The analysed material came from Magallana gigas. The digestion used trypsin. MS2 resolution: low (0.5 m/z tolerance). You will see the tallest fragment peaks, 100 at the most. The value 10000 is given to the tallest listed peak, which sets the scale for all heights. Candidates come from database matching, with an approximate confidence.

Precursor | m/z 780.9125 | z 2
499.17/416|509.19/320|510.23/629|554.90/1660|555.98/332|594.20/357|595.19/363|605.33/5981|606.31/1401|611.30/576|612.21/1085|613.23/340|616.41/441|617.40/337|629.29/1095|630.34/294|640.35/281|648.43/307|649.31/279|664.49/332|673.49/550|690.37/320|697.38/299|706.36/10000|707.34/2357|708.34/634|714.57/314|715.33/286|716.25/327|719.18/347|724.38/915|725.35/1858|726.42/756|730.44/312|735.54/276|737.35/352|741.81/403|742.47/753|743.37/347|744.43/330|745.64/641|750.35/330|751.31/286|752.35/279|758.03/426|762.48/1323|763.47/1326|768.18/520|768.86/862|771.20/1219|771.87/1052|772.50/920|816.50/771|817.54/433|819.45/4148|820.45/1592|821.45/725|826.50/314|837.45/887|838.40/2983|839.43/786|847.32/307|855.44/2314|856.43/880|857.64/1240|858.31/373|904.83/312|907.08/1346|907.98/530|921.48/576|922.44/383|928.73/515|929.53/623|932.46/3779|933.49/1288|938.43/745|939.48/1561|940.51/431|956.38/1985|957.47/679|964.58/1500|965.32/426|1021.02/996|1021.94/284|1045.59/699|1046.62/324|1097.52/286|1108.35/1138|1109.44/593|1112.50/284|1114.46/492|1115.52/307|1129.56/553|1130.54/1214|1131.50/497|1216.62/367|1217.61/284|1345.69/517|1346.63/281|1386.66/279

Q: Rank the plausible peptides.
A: SQEGNLLITPWFR (prob. 99%)

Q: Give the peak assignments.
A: [(706.36, "y(5)"), (605.33, "y(4)"), (819.45, "y(6)"), (932.46, "y(7)"), (838.40, "b(8)-NH3"), (707.34, "y(5) isotope"), (855.44, "b(8)"), (956.38, "b(9)"), (725.35, "b(7)-NH3"), (820.45, "y(6) isotope"), (939.48, "b(9)-NH3"), (606.31, "y(4) isotope"), (933.49, "y(7) isotope"), (629.29, "b(6)"), (612.21, "b(6)-NH3"), (771.87, "precursor-H2O++"), (724.38, "b(7)-H2O"), (837.45, "b(8)-H2O"), (856.43, "b(8) isotope"), (839.43, "b(8)-NH3 isotope"), (726.42, "b(7)-NH3 isotope"), (742.47, "b(7)"), (938.43, "b(9)-H2O"), (1045.59, "y(8)"), (957.47, "b(9) isotope"), (611.30, "b(6)-H2O"), (1345.69, "y(11)"), (940.51, "b(9)-NH3 isotope"), (499.17, "b(5)-NH3"), (1216.62, "y(10)"), (743.37, "b(7) isotope"), (613.23, "b(6)-NH3 isotope"), (1046.62, "y(8) isotope"), (630.34, "b(6) isotope"), (1217.61, "y(10) isotope"), (1346.63, "y(11) isotope"), (1386.66, "b(12)")]

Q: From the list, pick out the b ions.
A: b6, b7, b8, b9 and b12.

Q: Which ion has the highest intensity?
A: The peak at m/z 706.36 is y(5): the last 5 residues (TPWFR), charge 1+.

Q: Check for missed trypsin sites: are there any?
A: The peptide contains none.

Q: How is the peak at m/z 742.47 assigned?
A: The ion observed at m/z 742.47 is b(7). It represents the first 7 residues (SQEGNLL), charge 1+.